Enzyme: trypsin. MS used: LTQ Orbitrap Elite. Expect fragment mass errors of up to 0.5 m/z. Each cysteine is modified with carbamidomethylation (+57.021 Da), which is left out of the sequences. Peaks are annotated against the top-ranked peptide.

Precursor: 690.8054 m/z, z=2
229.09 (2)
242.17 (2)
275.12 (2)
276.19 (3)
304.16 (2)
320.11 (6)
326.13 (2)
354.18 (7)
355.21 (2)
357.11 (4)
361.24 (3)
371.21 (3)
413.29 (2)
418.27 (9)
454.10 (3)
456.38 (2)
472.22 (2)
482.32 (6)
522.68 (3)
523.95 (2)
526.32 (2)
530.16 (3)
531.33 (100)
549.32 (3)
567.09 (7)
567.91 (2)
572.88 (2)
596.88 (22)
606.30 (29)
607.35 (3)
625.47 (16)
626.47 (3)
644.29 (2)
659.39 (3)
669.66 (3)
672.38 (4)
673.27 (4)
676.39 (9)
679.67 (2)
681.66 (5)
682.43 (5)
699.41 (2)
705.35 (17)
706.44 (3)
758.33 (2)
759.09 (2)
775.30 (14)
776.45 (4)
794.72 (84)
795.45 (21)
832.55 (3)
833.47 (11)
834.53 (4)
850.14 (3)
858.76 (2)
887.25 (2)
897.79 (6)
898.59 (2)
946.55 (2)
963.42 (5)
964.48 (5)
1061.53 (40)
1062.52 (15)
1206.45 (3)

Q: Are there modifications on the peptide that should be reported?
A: No, none to report.

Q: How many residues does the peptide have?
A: The peptide has 12 residues.

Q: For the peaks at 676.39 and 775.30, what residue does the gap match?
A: A difference of 98.91 is observed; it matches valine (V), residue mass 99.07.

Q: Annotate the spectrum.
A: [(361.24, "y2 +WR"), (418.27, "y3 +G"), (549.32, "y4 +M"), (606.30, "y5 +G"), (705.35, "y6 +V"), (833.47, "y7 +Q"), (1061.53, "y9 +PM"), (596.88, "y10²⁺ +M"), (625.47, "y11²⁺ +G"), (320.11, "b3 +MGM"), (676.39, "b6 +PMQ"), (775.30, "b7 +V"), (963.42, "b9 +GM"), (1206.45, "b11 +GW"), (530.16, "b5-H2O"), (659.39, "b6-NH3"), (758.33, "b7-NH3"), (531.33, "y9²⁺ or y4-H2O"), (607.35, "y5 isotope"), (706.44, "y6 isotope"), (776.45, "b7 isotope"), (834.53, "y7 isotope"), (1062.52, "y9 isotope")]

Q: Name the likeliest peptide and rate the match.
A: MGMPMQVGMGWR
Confidence: almost certain, 99%

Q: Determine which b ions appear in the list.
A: b3, b6, b7, b9 and b11.

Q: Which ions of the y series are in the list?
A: y2, y3, y4, y5, y6, y7, y9, y10 and y11.

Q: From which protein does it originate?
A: Uncharacterized protein (Tb11.02.3180, Q385L8), residues 40 to 51.